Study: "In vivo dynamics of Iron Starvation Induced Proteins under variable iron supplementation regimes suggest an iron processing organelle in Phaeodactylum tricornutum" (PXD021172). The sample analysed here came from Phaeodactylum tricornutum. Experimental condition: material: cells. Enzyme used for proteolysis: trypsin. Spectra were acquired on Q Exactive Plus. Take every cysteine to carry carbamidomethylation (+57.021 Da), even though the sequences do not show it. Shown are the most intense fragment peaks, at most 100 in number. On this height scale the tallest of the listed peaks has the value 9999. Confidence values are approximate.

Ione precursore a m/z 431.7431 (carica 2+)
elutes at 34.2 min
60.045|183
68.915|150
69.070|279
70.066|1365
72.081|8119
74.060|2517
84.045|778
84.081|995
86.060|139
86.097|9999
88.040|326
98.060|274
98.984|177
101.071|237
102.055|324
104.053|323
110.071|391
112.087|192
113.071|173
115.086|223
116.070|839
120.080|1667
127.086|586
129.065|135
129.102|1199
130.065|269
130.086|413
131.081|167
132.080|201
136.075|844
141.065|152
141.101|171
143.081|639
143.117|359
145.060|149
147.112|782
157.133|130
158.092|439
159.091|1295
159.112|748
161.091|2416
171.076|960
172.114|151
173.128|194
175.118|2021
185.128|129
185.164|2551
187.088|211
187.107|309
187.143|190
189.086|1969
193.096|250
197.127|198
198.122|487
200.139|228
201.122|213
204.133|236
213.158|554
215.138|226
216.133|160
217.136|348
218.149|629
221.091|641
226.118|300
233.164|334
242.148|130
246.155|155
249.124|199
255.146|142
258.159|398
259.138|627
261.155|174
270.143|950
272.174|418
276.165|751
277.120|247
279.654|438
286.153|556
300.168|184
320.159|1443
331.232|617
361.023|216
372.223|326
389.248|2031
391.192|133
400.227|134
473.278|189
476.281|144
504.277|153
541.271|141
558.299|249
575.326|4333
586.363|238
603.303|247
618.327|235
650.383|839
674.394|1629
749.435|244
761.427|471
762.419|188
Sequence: TSVWLTR
Estimated confidence: confident, 99%
Other possibilities: -
Mods: none; Calculated monoisotopic mass: 861.4709 Da; Mass error: +0.9 ppm; Matched intensity: 61%; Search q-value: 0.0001; From protein: Lysophospholipid acyltransferase (PHATRDRAFT_20460, B7G018); Position in protein: 372-378; Species: Phaeodactylum tricornutum; Residues the ladder does not order: none
Peak assignments: 175.118 = y1, 276.165 = y2, 389.248 = y3, 575.326 = y4, 674.394 = y5, 761.427 = y6, 189.086 = b2, 158.092 = y1-NH3, 259.138 = y2-NH3, 372.223 = y3-NH3, 558.299 = y4-NH3, 279.654 = y4-NH3 2+, 171.076 = b2-H2O, 270.143 = b3-H2O, 74.060 = a1, 161.091 = a2, 159.112 = int SV-CO, 187.107 = int SV, 187.143 = int LT-CO, 197.127 = int LT-H2O, 215.138 = int LT, 258.159 = int VW-CO, 272.174 = int WL-CO, 286.153 = int VW, 300.168 = int WL, 60.045 = imm. S, 72.081 = imm. V, 86.097 = imm. L/I, 112.087 = imm. R-NH3, 159.091 = imm. W